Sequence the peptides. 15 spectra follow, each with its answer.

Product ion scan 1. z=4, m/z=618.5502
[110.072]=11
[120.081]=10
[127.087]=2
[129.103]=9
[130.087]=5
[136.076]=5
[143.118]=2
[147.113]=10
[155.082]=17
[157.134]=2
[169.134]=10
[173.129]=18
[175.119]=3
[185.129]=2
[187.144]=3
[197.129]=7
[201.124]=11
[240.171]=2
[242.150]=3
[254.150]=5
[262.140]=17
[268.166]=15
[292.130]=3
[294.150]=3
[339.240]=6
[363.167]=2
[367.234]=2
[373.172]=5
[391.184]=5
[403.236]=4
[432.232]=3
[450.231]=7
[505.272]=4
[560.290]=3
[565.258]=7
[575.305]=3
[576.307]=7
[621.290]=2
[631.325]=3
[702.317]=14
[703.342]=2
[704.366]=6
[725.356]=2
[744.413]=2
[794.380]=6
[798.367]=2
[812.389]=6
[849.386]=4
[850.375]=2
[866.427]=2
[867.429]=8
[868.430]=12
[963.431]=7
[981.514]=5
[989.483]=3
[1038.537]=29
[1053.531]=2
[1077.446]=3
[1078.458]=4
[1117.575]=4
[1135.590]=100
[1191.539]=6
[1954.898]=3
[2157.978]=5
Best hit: LSIADQSHEVTVLDNFHDTSSR
Estimated probability: 0.90
Ion assignments: [(175.119, "y1"), (450.231, "y4"), (565.258, "y5"), (702.317, "y6"), (849.386, "y7"), (963.431, "y8"), (1078.458, "y9"), (1191.539, "y10"), (2157.978, "y19"), (201.124, "b2"), (1954.898, "y17-NH3"), (367.234, "b4-H2O"), (173.129, "a2"), (110.072, "Imm-H"), (120.081, "Imm-F")]

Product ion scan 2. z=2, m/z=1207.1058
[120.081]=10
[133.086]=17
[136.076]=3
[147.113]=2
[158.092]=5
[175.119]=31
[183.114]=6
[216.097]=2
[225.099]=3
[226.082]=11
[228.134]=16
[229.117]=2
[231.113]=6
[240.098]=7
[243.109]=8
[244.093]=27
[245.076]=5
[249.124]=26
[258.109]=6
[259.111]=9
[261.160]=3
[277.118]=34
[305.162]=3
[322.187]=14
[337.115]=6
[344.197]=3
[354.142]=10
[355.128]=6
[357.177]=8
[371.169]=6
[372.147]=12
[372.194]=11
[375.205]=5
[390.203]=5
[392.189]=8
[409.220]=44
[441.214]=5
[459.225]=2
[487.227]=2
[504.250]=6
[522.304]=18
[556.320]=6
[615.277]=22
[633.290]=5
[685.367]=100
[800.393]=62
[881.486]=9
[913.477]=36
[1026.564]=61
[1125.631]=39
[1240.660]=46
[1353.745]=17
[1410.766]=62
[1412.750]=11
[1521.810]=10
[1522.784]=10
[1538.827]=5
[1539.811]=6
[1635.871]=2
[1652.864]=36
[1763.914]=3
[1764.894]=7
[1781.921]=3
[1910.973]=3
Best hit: EFLNEQNQGLDVLIDYLSFR
Estimated probability: 0.99
Ion assignments: [(175.119, "y1"), (322.187, "y2"), (409.220, "y3"), (522.304, "y4"), (685.367, "y5"), (800.393, "y6"), (913.477, "y7"), (1026.564, "y8"), (1125.631, "y9"), (1240.660, "y10"), (1353.745, "y11"), (1410.766, "y12"), (1538.827, "y13"), (1652.864, "y14"), (277.118, "b2"), (390.203, "b3"), (504.250, "b4"), (633.290, "b5"), (158.092, "y1-NH3"), (305.162, "y2-NH3"), (392.189, "y3-NH3"), (259.111, "b2-H2O"), (372.194, "b3-H2O"), (615.277, "b5-H2O"), (249.124, "a2"), (216.097, "NE-CO internal"), (226.082, "NE-H2O internal"), (228.134, "LN internal"), (229.117, "LD internal"), (240.098, "EQ-H2O internal"), (243.109, "QN internal"), (244.093, "NE internal"), (258.109, "EQ internal"), (261.160, "FL internal"), (357.177, "LNE internal"), (371.169, "QNQ internal"), (375.205, "FLN internal"), (120.081, "Imm-F"), (136.076, "Imm-Y")]

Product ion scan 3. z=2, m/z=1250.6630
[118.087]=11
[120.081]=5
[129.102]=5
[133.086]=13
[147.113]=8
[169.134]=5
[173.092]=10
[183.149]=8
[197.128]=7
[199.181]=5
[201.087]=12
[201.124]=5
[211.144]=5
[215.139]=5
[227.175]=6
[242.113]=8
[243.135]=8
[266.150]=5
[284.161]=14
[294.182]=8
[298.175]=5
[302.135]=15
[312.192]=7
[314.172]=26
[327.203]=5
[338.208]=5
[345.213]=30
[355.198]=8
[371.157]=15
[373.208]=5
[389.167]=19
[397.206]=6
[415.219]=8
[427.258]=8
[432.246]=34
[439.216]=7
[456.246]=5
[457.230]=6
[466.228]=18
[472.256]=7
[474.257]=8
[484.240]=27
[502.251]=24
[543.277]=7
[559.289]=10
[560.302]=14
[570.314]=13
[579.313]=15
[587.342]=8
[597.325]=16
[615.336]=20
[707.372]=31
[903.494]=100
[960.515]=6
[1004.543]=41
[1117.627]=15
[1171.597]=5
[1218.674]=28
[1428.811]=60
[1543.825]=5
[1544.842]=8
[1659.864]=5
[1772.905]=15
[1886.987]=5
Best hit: LSTAELLNDDPITLTPVFQSPTK
Estimated probability: 0.99
Ion assignments: [(147.113, "y1"), (345.213, "y3"), (432.246, "y4"), (560.302, "y5"), (707.372, "y6"), (903.494, "y8"), (1004.543, "y9"), (1117.627, "y10"), (1218.674, "y11"), (1428.811, "y13"), (1543.825, "y14"), (1772.905, "y16"), (201.124, "b2"), (373.208, "b4"), (502.251, "b5"), (615.336, "b6"), (129.102, "y1-H2O"), (327.203, "y3-H2O"), (415.219, "y4-NH3"), (543.277, "y5-NH3"), (284.161, "b3-H2O"), (355.198, "b4-H2O"), (484.240, "b5-H2O"), (597.325, "b6-H2O"), (474.257, "a5"), (587.342, "a6"), (169.134, "PV-CO internal"), (173.092, "TA internal"), (183.149, "PI-CO internal"), (197.128, "PV internal"), (199.181, "LL-CO internal"), (201.087, "AE internal"), (211.144, "PI internal"), (215.139, "IT internal"), (227.175, "LL internal"), (243.135, "EL internal"), (294.182, "PIT-H2O internal"), (298.175, "TPV internal"), (302.135, "TAE internal"), (312.192, "PIT internal"), (314.172, "AEL internal"), (389.167, "STAE internal"), (427.258, "AELL internal"), (456.246, "LLND internal"), (472.256, "PVFQ internal"), (559.289, "PVFQS internal"), (120.081, "Imm-F")]

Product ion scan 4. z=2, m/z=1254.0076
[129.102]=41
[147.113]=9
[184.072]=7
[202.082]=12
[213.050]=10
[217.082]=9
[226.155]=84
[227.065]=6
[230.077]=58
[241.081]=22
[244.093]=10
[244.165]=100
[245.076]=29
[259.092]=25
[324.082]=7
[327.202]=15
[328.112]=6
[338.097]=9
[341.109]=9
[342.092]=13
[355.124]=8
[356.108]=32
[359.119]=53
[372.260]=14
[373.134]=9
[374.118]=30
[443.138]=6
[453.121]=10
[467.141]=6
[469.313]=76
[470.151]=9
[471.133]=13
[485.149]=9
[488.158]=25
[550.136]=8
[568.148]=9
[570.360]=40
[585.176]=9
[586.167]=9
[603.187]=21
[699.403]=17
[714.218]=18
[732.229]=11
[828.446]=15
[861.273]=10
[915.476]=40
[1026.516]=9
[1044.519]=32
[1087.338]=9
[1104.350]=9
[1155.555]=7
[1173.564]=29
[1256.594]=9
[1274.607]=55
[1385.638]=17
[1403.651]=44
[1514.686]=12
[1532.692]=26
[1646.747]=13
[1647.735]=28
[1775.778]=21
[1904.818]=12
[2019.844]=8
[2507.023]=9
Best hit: NDEEDEENEETEESEETPKPK
Estimated probability: 0.99
Ion assignments: [(147.113, "y1"), (244.165, "y2"), (372.260, "y3"), (469.313, "y4"), (570.360, "y5"), (699.403, "y6"), (828.446, "y7"), (915.476, "y8"), (1044.519, "y9"), (1173.564, "y10"), (1274.607, "y11"), (1403.651, "y12"), (1532.692, "y13"), (1646.747, "y14"), (1775.778, "y15"), (1904.818, "y16"), (2019.844, "y17"), (230.077, "b2"), (359.119, "b3"), (488.158, "b4"), (603.187, "b5"), (732.229, "b6"), (861.273, "b7"), (1104.350, "b9"), (129.102, "y1-H2O"), (226.155, "y2-H2O"), (1026.516, "y9-H2O"), (1155.555, "y10-H2O"), (1256.594, "y11-H2O"), (1385.638, "y12-H2O"), (1514.686, "y13-H2O"), (213.050, "b2-NH3"), (341.109, "b3-H2O"), (342.092, "b3-NH3"), (470.151, "b4-H2O"), (471.133, "b4-NH3"), (585.176, "b5-H2O"), (586.167, "b5-NH3"), (714.218, "b6-H2O"), (1087.338, "b9-NH3"), (202.082, "a2"), (217.082, "ES internal"), (227.065, "DE-H2O internal"), (241.081, "EE-H2O internal"), (244.093, "EN internal"), (245.076, "DE internal"), (259.092, "EE internal"), (327.202, "TPK internal"), (355.124, "EEN-H2O internal"), (356.108, "DEE-H2O internal"), (373.134, "EEN internal"), (374.118, "DEE internal")]

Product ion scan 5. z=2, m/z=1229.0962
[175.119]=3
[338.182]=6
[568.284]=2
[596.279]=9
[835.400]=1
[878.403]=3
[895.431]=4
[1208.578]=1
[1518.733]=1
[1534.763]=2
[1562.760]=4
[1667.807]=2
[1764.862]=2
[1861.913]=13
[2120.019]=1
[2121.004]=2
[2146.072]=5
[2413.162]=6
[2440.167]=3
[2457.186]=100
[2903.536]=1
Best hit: [-17.0265]-QAEQRPPPPVQSYTPPAYEYR
Estimated probability: 0.90
Ion assignments: [(175.119, "y1"), (338.182, "y2"), (895.431, "y7"), (1667.807, "y14"), (1764.862, "y15"), (1861.913, "y16"), (2146.072, "y18"), (596.279, "b5"), (1562.760, "b14"), (2120.019, "b19"), (878.403, "y7-NH3"), (568.284, "a5"), (1534.763, "a14"), (2457.186, "parent")]

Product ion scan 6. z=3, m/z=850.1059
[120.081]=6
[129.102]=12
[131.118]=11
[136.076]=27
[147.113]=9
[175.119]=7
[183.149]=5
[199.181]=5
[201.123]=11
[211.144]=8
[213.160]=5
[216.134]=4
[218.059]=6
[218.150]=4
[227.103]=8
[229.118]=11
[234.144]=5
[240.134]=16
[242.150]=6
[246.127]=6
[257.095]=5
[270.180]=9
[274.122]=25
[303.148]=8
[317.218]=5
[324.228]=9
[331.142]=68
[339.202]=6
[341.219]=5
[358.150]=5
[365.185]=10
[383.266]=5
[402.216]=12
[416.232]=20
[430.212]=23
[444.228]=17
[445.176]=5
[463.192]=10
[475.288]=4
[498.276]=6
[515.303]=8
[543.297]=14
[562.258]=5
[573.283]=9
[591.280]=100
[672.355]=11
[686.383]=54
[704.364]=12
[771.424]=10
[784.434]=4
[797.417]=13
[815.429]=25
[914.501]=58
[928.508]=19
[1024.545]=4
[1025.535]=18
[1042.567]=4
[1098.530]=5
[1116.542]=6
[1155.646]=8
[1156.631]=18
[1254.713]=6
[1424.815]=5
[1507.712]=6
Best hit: SKDIEVVEESYLDLIEPNGTVAK
Estimated probability: 0.99
Ion assignments: [(147.113, "y1"), (218.150, "y2"), (317.218, "y3"), (475.288, "y5"), (686.383, "y7"), (815.429, "y8"), (928.508, "y9"), (1156.631, "y11"), (216.134, "b2"), (573.283, "b5"), (672.355, "b6"), (771.424, "b7"), (1116.542, "b10"), (1507.712, "b13"), (129.102, "y1-H2O"), (201.123, "y2-NH3"), (797.417, "y8-H2O"), (1098.530, "b10-H2O"), (136.076, "Imm-Y")]

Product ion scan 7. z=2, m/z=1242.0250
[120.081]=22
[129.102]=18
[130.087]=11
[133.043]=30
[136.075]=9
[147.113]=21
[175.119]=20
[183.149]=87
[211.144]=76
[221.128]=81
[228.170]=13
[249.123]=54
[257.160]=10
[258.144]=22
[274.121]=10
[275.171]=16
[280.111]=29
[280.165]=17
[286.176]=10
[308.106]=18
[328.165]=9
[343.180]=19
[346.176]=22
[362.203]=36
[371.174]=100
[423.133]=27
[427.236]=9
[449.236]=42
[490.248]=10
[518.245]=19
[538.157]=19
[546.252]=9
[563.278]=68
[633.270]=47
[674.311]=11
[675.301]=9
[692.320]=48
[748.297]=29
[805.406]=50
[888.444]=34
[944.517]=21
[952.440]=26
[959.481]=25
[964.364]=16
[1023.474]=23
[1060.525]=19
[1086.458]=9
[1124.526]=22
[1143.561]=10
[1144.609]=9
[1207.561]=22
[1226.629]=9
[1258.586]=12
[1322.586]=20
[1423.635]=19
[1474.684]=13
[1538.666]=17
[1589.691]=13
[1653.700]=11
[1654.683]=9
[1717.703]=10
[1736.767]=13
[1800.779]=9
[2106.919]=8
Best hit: TFPLC[+57.0215]FDDTDM[+15.9949]TAM[+15.9949]LENSSQK
Estimated probability: 0.99
Ion assignments: [(147.113, "y1"), (275.171, "y2"), (362.203, "y3"), (449.236, "y4"), (563.278, "y5"), (692.320, "y6"), (805.406, "y7"), (952.440, "y8"), (1023.474, "y9"), (1124.526, "y10"), (1717.703, "y15"), (249.123, "b2"), (346.176, "b3"), (129.102, "y1-H2O"), (130.087, "y1-NH3"), (257.160, "y2-H2O"), (258.144, "y2-NH3"), (546.252, "y5-NH3"), (674.311, "y6-H2O"), (675.301, "y6-NH3"), (888.444, "y8-CH4SO"), (959.481, "y9-CH4SO"), (1060.525, "y10-CH4SO"), (1207.561, "y11-CH4SO"), (1322.586, "y12-CH4SO"), (1423.635, "y13-CH4SO"), (1538.666, "y14-CH4SO"), (1653.700, "y15-CH4SO"), (328.165, "b3-H2O"), (221.128, "a2"), (371.174, "PLC[+57.0215] internal"), (423.133, "C[+57.0215]FD internal"), (518.245, "FPLC[+57.0215] internal"), (538.157, "C[+57.0215]FDD internal"), (633.270, "PLC[+57.0215]FD internal"), (748.297, "PLC[+57.0215]FDD internal"), (120.081, "Imm-F"), (133.043, "Imm-C(cam)")]

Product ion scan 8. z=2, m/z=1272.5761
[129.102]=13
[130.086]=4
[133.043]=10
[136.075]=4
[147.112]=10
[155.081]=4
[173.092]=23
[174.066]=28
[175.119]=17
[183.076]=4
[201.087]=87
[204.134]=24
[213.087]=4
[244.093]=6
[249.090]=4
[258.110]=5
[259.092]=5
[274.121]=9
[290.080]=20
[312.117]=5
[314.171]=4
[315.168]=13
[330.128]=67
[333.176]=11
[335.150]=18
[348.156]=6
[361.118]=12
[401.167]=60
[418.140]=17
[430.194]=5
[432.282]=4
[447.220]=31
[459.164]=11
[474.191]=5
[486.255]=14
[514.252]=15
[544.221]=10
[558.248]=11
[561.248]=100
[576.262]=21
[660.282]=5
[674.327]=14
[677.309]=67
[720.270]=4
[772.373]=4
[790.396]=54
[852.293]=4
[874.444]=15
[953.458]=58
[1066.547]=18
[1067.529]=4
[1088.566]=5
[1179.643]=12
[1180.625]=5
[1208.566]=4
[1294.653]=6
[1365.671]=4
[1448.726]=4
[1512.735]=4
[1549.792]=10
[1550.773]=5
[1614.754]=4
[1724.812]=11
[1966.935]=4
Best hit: AEEAIC[+57.0215]EQTM[+15.9949]ADLLYLTENEGK
Estimated probability: 0.99
Ion assignments: [(147.112, "y1"), (204.134, "y2"), (333.176, "y3"), (447.220, "y4"), (576.262, "y5"), (677.309, "y6"), (790.396, "y7"), (953.458, "y8"), (1066.547, "y9"), (1294.653, "y11"), (1512.735, "y13"), (201.087, "b2"), (330.128, "b3"), (401.167, "b4"), (514.252, "b5"), (129.102, "y1-H2O"), (130.086, "y1-NH3"), (315.168, "y3-H2O"), (430.194, "y4-NH3"), (558.248, "y5-H2O"), (660.282, "y6-NH3"), (1448.726, "y13-CH4SO"), (1724.812, "y15-NH3"), (183.076, "b2-H2O"), (312.117, "b3-H2O"), (173.092, "a2"), (486.255, "a5"), (244.093, "EN internal"), (249.090, "TM[+15.9949] internal"), (258.110, "EQ internal"), (259.092, "EE internal"), (274.121, "IC[+57.0215] internal"), (290.080, "C[+57.0215]E internal"), (314.171, "EAI internal"), (418.140, "C[+57.0215]EQ internal"), (133.043, "Imm-C(cam)"), (136.075, "Imm-Y")]

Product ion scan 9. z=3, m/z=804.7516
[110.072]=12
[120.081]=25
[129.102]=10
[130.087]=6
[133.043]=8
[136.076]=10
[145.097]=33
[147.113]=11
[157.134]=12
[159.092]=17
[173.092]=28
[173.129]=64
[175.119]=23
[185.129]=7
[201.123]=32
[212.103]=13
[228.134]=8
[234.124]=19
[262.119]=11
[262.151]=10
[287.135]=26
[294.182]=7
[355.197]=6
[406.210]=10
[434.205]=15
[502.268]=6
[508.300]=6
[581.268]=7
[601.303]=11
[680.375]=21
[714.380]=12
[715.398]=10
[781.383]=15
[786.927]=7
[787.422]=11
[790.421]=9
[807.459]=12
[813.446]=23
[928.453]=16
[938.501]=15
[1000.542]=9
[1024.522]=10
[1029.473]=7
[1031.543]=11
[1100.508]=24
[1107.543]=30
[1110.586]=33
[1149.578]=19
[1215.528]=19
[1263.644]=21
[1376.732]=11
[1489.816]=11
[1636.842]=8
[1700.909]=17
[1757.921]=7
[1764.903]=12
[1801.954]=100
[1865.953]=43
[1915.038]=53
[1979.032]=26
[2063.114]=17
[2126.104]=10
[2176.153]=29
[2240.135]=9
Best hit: TANFITQM[+15.9949]LLRPGASDLTGSFR
Estimated probability: 0.99
Ion assignments: [(175.119, "y1"), (680.375, "y6"), (1107.543, "y11"), (1263.644, "y12"), (1376.732, "y13"), (1489.816, "y14"), (1636.842, "y15"), (1764.903, "y16"), (1865.953, "y17"), (1979.032, "y18"), (2126.104, "y19"), (2240.135, "y20"), (173.092, "b2"), (287.135, "b3"), (434.205, "b4"), (1700.909, "y16-CH4SO"), (1801.954, "y17-CH4SO"), (1915.038, "y18-CH4SO"), (2176.153, "y20-CH4SO"), (145.097, "a2"), (406.210, "a4"), (502.268, "QM[+15.9949]LL internal"), (120.081, "Imm-F")]

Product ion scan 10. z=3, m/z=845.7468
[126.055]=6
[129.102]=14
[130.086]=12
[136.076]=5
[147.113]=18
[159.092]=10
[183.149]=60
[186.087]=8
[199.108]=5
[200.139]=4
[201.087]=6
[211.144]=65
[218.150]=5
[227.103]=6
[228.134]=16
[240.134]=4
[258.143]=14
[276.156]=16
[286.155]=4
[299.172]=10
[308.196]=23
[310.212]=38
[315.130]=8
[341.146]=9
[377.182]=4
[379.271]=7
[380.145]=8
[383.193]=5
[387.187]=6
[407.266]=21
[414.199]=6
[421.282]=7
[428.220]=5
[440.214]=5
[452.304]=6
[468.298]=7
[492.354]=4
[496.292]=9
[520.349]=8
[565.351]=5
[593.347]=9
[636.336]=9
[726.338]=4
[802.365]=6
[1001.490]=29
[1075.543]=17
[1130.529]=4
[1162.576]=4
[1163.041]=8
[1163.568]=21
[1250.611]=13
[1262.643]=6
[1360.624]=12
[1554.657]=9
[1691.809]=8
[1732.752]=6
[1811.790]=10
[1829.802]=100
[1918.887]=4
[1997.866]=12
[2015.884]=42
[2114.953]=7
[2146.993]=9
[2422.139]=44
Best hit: LPPLVWPENETEEPRDEVEEK
Estimated probability: 0.99
Ion assignments: [(147.113, "y1"), (276.156, "y2"), (1001.490, "y8"), (1130.529, "y9"), (1360.624, "y11"), (802.365, "y13++"), (1732.752, "y14"), (1829.802, "y15"), (2015.884, "y16"), (2114.953, "y17"), (1163.041, "y19++"), (2422.139, "y20"), (211.144, "b2"), (308.196, "b3"), (421.282, "b4"), (520.349, "b5"), (129.102, "y1-H2O"), (130.086, "y1-NH3"), (258.143, "y2-H2O"), (387.187, "y3-H2O"), (1811.790, "y15-H2O"), (1997.866, "y16-H2O"), (183.149, "a2"), (492.354, "a5"), (199.108, "PE-CO internal"), (227.103, "PE internal"), (286.155, "VW internal"), (310.212, "PLV internal"), (341.146, "PEN internal"), (407.266, "PPLV internal"), (496.292, "PLVW internal"), (593.347, "PPLVW internal"), (726.338, "PRDEVE internal"), (159.092, "Imm-W")]

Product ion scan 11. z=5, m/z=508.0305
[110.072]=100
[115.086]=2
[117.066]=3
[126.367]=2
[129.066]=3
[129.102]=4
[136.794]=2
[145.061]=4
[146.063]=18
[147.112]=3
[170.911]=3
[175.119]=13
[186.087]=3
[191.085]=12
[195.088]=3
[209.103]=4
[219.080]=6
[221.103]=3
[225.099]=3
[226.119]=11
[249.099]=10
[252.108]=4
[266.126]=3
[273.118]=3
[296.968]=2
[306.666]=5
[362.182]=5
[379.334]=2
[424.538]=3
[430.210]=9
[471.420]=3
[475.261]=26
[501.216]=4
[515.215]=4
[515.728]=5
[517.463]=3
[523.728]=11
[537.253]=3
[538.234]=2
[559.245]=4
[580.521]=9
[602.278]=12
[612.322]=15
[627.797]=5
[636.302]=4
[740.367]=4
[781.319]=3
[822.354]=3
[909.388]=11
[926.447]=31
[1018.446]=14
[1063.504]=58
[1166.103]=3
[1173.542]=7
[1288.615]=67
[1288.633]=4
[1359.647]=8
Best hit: MSGQNHQEQHAPQHGEQHSNVR
Estimated probability: 0.90
Ion assignments: [(175.119, "y1"), (475.261, "y4"), (612.322, "y5"), (306.666, "y5++"), (926.447, "y8"), (1063.504, "y9"), (1288.615, "y11"), (430.210, "y11+++"), (1359.647, "y12"), (219.080, "b2"), (362.182, "y6-NH3++"), (1173.542, "y10-H2O"), (636.302, "y11-NH3++"), (191.085, "a2"), (117.066, "SG-CO internal"), (145.061, "SG internal"), (186.087, "GQ internal"), (195.088, "HG internal"), (209.103, "HA internal"), (225.099, "HS internal"), (226.119, "PQ internal"), (252.108, "NH internal"), (266.126, "HQ internal"), (273.118, "SGQ internal"), (110.072, "Imm-H")]

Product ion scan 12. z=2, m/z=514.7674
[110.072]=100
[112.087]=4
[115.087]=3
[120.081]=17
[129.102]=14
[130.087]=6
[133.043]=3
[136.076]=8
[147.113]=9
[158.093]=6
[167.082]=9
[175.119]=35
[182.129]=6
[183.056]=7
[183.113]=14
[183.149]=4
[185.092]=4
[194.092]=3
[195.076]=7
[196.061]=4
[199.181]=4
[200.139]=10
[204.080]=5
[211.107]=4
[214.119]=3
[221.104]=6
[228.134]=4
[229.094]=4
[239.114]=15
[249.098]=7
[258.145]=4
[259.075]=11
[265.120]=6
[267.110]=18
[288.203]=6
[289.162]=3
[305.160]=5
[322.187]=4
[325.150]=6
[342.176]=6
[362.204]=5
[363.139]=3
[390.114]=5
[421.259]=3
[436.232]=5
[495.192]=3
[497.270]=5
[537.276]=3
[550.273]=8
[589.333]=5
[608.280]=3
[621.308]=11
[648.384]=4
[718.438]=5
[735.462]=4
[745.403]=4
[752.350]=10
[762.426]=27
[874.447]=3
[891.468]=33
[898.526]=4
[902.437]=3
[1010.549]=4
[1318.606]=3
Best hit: HENNLVFR
Estimated probability: 0.99
Ion assignments: [(175.119, "y1"), (322.187, "y2"), (421.259, "y3"), (648.384, "y5"), (762.426, "y6"), (891.468, "y7"), (267.110, "b2"), (495.192, "b4"), (608.280, "b5"), (158.093, "y1-NH3"), (305.160, "y2-NH3"), (745.403, "y6-NH3"), (874.447, "y7-NH3"), (249.098, "b2-H2O"), (363.139, "b3-H2O"), (239.114, "a2"), (200.139, "NL-CO internal"), (228.134, "NL internal"), (229.094, "NN internal"), (342.176, "NNL internal"), (110.072, "Imm-H"), (112.087, "Imm-R-NH3"), (120.081, "Imm-F")]

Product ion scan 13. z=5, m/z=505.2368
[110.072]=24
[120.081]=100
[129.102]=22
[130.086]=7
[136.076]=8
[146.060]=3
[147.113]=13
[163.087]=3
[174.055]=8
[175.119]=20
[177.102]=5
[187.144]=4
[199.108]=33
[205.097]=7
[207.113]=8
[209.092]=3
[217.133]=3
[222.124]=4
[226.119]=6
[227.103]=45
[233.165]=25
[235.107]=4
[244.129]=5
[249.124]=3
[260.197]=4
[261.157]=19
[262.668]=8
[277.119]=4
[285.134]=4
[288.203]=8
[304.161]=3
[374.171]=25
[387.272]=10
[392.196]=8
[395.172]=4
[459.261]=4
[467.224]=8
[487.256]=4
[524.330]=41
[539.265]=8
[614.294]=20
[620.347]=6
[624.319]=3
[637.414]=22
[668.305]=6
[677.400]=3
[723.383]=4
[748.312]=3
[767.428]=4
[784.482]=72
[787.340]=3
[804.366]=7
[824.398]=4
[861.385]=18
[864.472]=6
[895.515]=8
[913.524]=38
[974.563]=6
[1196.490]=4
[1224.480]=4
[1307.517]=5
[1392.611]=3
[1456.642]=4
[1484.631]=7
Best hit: FISNHFDDHSFHTIGVEFMNK
Estimated probability: 0.90
Ion assignments: [(147.113, "y1"), (392.196, "y3"), (539.265, "y4"), (668.305, "y5"), (824.398, "y7"), (261.157, "b2"), (861.385, "b7"), (1484.631, "b12"), (129.102, "y1-H2O"), (130.086, "y1-NH3"), (244.129, "y2-NH3"), (233.165, "a2"), (1456.642, "a12"), (110.072, "Imm-H"), (120.081, "Imm-F")]

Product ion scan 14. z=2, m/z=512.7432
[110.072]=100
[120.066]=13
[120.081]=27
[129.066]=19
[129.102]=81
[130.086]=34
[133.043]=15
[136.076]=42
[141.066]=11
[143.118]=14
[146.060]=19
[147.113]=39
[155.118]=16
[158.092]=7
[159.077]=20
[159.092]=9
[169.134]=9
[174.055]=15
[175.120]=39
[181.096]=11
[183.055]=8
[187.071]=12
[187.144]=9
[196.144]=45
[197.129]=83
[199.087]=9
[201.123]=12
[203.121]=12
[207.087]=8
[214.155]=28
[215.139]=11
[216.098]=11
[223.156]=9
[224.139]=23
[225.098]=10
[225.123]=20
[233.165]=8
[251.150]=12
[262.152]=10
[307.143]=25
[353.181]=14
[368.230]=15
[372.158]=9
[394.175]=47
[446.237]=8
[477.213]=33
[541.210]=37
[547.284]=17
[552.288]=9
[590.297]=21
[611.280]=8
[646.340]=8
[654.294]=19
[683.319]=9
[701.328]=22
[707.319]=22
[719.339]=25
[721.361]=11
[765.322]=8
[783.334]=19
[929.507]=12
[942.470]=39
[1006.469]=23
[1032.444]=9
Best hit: QLEIM[+15.9949]SC[+57.0215]K
Estimated probability: 0.99
Ion assignments: [(147.113, "y1"), (307.143, "y2"), (394.175, "y3"), (541.210, "y4"), (654.294, "y5"), (783.334, "y6"), (129.102, "y1-H2O"), (130.086, "y1-NH3"), (477.213, "y4-CH4SO"), (590.297, "y5-CH4SO"), (719.339, "y6-CH4SO"), (765.322, "y6-H2O"), (224.139, "b2-H2O"), (225.123, "b2-NH3"), (353.181, "b3-H2O"), (214.155, "a2"), (133.043, "Imm-C(cam)")]

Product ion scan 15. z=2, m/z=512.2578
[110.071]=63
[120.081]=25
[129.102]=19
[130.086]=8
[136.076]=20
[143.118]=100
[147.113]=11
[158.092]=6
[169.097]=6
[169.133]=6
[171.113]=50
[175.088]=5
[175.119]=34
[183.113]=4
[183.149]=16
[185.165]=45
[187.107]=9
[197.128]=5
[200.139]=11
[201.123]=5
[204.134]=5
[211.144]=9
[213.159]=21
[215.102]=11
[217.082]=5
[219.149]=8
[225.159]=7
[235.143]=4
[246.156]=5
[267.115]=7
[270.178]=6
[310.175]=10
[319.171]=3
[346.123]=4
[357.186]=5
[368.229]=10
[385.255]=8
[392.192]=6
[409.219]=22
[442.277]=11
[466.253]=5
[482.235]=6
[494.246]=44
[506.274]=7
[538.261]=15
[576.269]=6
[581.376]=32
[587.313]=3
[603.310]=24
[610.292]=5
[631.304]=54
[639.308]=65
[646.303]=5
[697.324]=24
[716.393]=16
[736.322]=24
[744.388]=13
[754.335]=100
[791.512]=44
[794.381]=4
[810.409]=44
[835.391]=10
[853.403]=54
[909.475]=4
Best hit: GLVDTEYAR
Estimated probability: 0.99
Ion assignments: [(175.119, "y1"), (246.156, "y2"), (409.219, "y3"), (538.261, "y4"), (639.308, "y5"), (754.335, "y6"), (853.403, "y7"), (171.113, "b2"), (270.178, "b3"), (158.092, "y1-NH3"), (392.192, "y3-NH3"), (736.322, "y6-H2O"), (835.391, "y7-H2O"), (143.118, "a2"), (185.165, "LV-CO internal"), (187.107, "VD-CO internal"), (213.159, "LV internal"), (215.102, "VD internal"), (217.082, "DT internal"), (346.123, "DTE internal"), (136.076, "Imm-Y")]

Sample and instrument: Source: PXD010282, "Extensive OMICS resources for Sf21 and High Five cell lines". Species listed for the study: Spodoptera frugiperda and Trichoplusia ni. Enzyme used for proteolysis: trypsin. Fragments with a clear isotope pattern were recalculated as singly charged ions.